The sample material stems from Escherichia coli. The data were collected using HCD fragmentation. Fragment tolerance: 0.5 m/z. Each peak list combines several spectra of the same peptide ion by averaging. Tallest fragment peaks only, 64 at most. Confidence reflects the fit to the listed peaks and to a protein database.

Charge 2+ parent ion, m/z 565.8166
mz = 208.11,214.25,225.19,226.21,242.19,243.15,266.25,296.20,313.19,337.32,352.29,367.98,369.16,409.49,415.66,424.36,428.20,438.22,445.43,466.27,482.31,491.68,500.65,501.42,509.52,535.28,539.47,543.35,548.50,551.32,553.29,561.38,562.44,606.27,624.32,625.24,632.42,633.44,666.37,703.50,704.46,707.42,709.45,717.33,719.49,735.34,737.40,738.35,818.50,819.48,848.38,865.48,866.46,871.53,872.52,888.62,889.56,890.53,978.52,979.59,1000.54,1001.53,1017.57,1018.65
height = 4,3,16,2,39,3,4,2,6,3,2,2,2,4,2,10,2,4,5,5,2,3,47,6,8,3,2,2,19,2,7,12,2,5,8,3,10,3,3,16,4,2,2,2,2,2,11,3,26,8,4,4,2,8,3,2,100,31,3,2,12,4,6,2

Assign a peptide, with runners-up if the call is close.
LQADAAHSAL(+6.02)K
Chance of being right: 99%

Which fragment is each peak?
214.25  a2
225.19  b2-NH3
242.19  b2
266.25  y2
296.20  b3-NH3
313.19  b3
337.32  y3
424.36  y4
428.20  b4
445.43  y9(2+)
543.35  y5-H2O
553.29  b6-NH3
561.38  y5
562.44  y5 iso1
632.42  y6
633.44  y6 iso1
703.50  y7
704.46  y7 iso1
707.42  b7
818.50  y8
819.48  y8 iso1
848.38  b9-NH3
865.48  b9
866.46  b9 iso1
871.53  y9-H2O
889.56  y9
890.53  y9 iso1
1000.54  y10-NH3
1001.53  y10-NH3 iso1
1017.57  y10
1018.65  y10 iso1

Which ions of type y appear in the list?
y2, y3, y4, y5, y6, y7, y8, y9 and y10.

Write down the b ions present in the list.
b2, b3, b4, b7 and b9.

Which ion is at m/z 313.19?
It is b3 at m/z 313.19: the first 3 residues (LQA), charge 1+.

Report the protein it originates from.
Uncharacterized protein YiaF (yiaF, P0ADK0), residues 130 to 140.